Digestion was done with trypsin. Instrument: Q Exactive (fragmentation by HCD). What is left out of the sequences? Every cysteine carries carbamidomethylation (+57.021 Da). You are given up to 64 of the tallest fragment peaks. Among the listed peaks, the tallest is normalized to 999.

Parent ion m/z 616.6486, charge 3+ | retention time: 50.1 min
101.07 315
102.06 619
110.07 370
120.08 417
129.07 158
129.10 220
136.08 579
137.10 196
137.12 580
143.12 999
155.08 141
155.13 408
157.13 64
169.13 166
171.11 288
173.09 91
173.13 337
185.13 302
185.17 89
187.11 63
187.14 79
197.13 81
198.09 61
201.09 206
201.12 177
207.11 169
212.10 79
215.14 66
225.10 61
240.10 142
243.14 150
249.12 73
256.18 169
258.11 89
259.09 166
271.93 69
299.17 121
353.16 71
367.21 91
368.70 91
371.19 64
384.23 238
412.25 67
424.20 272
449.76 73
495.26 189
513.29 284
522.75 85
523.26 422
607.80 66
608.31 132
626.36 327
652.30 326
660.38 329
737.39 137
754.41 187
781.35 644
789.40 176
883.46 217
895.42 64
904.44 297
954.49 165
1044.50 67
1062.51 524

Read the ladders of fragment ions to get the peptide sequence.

Precursor: m/z 616.6486; charge: 3+; neutral mass: 1846.924 Da.

y series, read from the C-terminus, beginning at water plus a proton (19.018):
y1 155.13: +136.11 = K(+8.01)
y2 256.18: +101.05 = T
y3 384.23: +128.05 = Q
y5 626.36: +242.13 = maybe E + L/I, or K + N; order not shown
y6 754.41: +128.05 = Q
y7 883.46: +129.05 = E
y8 954.49: +71.03 = A
Delta mass, final y ion to intact peptide (MH+): 893.44 = a gap, left open

b series, N-terminal residue first, counted from a proton (1.007):
b2 225.10: +224.09 = maybe H + S; order not shown
b3 353.16: +128.06 = Q
b4 424.20: +71.04 = A
b5 523.26: +99.06 = V
b6 652.30: +129.04 = E
b7 781.35: +129.05 = E

The complement of y 954.49 lies 113.10 from b 781.35: L/I

Partial sequence: [224.09 Da]QAVEELAEQ[242.13 Da]QTK[Label:13C(6)15N(2)]. I and L are not distinguished.

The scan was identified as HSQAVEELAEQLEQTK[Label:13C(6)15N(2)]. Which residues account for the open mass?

224.09 Da is HS, whose residues add up to 224.091.
242.13 Da is LE, whose residues add up to 242.127.
The peptide's calculated mass is 1846.915 Da.

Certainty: secure
Ions assigned: imm(Q) = 101.07, imm(E) = 102.06, imm(H) = 110.07, y1-18 = 137.12, y1 = 155.13, b2 = 225.10, y2 = 256.18, internal QAV = 299.17, b3 = 353.16, y3-17 = 367.21, y6-18^2+ = 368.70, internal EQL = 371.19, y3 = 384.23, b4 = 424.20, y4-18 = 495.26, b5 = 523.26, y5 = 626.36, b6 = 652.30, y6-17 = 737.39, y6 = 754.41, b7 = 781.35, y7 = 883.46, y8 = 954.49